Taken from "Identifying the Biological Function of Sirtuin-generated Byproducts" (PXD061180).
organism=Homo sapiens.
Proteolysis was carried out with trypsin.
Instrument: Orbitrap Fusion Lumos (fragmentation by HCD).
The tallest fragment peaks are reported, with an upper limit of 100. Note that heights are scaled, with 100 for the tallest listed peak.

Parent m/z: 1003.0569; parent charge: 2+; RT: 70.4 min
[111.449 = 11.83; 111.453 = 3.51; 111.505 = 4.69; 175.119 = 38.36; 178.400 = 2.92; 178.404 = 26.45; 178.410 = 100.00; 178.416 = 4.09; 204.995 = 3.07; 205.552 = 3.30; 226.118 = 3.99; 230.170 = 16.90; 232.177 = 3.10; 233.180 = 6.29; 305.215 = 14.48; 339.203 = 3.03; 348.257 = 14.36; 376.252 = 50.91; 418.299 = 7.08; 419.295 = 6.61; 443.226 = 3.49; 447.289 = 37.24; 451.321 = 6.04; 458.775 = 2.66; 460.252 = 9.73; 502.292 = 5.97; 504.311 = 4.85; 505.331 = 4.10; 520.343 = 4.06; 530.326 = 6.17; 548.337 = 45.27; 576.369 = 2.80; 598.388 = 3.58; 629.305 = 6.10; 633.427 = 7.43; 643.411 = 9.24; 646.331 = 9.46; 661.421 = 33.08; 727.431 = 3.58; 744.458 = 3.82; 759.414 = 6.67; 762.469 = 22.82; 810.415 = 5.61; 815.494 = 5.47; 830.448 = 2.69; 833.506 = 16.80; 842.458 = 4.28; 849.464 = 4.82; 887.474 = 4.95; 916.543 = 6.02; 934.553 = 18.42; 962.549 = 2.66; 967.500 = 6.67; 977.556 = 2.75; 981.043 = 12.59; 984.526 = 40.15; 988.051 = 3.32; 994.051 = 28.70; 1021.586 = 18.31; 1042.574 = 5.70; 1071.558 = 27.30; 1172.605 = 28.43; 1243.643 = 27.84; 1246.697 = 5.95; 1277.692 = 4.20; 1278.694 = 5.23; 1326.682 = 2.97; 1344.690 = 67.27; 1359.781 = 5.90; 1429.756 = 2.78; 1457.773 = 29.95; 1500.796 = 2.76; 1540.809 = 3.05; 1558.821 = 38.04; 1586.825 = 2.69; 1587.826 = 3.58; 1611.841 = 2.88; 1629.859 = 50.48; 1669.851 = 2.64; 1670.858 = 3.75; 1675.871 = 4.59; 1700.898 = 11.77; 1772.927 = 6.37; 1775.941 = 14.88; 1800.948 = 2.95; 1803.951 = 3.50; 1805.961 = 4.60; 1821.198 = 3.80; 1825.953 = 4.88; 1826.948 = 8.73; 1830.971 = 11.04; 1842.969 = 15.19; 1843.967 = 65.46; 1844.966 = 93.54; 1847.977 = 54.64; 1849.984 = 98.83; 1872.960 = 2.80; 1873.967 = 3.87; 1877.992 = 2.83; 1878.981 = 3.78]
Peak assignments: {"y1": 175.119, "y4": 460.252, "y5": 646.331, "y6": 759.414, "y7": 830.448, "y8": 887.474, "y9": 984.526, "y10": 1071.558, "y11": 1172.605, "y12": 1243.643, "y13": 1344.690, "y14": 1457.773, "y15": 1558.821, "y16": 1629.859, "b1": 376.252, "b2": 447.289, "b3": 548.337, "b4": 661.421, "b5": 762.469, "b6": 833.506, "b7": 934.553, "b8": 1021.586, "b11": 1246.697, "b12": 1359.781, "y4-NH3": 443.226, "y5-NH3": 629.305, "y9-NH3": 967.500, "y13-H2O": 1326.682, "y15-H2O": 1540.809, "y16-H2O": 1611.841, "b3-H2O": 530.326, "b4-H2O": 643.411, "b5-H2O": 744.458, "b6-H2O": 815.494, "b7-H2O": 916.543, "a1": 348.257, "a2": 419.295, "a3": 520.343, "a4": 633.427, "parent-H2O++": 994.051, "int. PGA": 226.118, "int. PGAL": 339.203, "tag ion": 305.215}
Peptide call: (+304.21)-AATITATSPGALWGLDR
Match probability: 0.99
Elemental formula: C83[13C]7H146N22[15N]2O27
Monoisotopic mass: 2004.0965 Da
Error: +1.4 ppm
Explained intensity: 52%
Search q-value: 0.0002
Protein match: cAMP-dependent protein kinase type II-beta regulatory subunit (PRKAR2B, P31323)
Protein positions: 233-249
Organism: Homo sapiens
Residues the ladder does not order: G14-D16